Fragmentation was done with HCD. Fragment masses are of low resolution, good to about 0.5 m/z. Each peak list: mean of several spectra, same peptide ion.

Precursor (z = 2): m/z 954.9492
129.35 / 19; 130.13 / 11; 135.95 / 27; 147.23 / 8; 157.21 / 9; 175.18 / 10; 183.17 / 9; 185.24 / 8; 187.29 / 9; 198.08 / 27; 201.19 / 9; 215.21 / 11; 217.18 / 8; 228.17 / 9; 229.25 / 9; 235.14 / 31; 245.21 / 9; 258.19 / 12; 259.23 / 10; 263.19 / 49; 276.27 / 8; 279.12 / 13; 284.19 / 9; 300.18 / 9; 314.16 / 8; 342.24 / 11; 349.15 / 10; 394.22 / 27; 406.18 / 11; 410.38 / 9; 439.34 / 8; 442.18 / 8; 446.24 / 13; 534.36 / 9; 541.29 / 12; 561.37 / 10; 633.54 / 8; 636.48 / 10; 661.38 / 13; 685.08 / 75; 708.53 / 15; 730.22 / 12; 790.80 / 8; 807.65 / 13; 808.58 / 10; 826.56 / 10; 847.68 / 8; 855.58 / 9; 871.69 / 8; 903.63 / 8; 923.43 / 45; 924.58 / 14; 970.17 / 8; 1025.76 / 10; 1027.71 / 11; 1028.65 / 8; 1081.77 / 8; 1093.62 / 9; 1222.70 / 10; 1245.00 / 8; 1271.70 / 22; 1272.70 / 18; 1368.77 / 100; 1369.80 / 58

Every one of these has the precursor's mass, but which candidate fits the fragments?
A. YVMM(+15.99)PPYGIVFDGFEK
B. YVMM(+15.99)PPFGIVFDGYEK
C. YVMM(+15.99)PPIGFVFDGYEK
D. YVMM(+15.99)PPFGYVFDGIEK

D, peptide YVMM(+15.99)PPFGYVFDGIEK. Matching the b and y ions to the spectrum gives 9 for A, 12 for B, 10 for C and 15 for D.

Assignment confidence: 85%
Other candidates: YVM(+15.99)MPPFGYVFDGIEK (confidence 15%)
Ions assigned for the leading candidate:
1368.77 y12
685.08 y12++
1369.80 y12 isotope
263.19 b2
235.14 a2
394.22 b3
1271.70 y11
1272.70 y11 isotope
708.53 y6
446.24 y4
541.29 b4
258.19 y2-H2O
1027.71 y9
636.48 y11++
561.37 y5
245.21 b2-H2O
147.23 y1
276.27 y2
1028.65 y9 isotope